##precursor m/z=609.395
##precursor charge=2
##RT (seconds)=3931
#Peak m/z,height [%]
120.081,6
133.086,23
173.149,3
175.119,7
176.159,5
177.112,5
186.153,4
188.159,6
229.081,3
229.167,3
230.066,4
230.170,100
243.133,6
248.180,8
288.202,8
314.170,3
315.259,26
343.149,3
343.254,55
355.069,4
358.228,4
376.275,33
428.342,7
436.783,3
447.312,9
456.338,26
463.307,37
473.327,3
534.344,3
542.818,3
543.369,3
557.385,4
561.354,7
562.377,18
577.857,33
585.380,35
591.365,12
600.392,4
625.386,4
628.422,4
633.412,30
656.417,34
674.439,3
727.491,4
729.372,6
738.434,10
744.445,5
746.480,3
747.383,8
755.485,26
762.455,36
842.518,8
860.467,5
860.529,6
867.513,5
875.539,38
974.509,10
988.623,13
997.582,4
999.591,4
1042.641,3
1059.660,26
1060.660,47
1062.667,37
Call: [TMT6plex]-LIEAVSK[TMT6plex] (50%); alternatively [TMT6plex]-LLEAVSK[TMT6plex] (50%)
I/L variants: identical fragment masses.
Neutral mass: 1216.775 Da
What each peak is under the best match: 230.170: intact tag | 243.133: internal IE | 314.170: internal IEA | 315.259: a1 | 343.254: b1 | 376.275: y1 | 428.342: a2 | 456.338: b2 | 463.307: y2 | 557.385: a3 | 562.377: y3 | 585.380: b3 | 600.392: prec-H2O²⁺ | 628.422: a4 | 633.412: y4 | 656.417: b4 | 727.491: a5 | 744.445: y5-H2O | 755.485: b5 | 762.455: y5 | 842.518: b6 | 875.539: y6

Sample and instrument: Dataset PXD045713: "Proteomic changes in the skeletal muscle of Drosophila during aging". The sample material stems from Drosophila melanogaster. Recorded for this sample: run type: fraction series; strain: w1118; material: thorax (skeletal muscle), male; mixed conditions: age 1 week and 8 weeks; fraction: 1. The protease used was trypsin. These are HCD spectra acquired on Orbitrap Fusion.